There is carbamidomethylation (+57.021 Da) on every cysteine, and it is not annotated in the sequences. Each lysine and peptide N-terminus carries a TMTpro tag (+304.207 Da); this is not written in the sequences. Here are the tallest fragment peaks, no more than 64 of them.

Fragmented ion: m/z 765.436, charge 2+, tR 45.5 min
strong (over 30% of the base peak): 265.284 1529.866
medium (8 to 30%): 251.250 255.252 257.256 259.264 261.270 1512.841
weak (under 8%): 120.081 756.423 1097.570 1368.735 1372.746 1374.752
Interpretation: FNENNRK
Match confidence: 60%
Next best: none of these - 40%
Peak annotations:
120.08 → imm F
756.42 → parent-H2O^2
1529.87 → parent

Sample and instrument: The sample originates from Cricetulus griseus. Recorded for this sample: run type: fraction series; strain: CHO-K1 GS; material: cells; extract: tryptic peptides, high pH reversed-phase fraction; fraction: fraction 3. The protease used was trypsin. For these measurements the instrument was timsTOF Pro.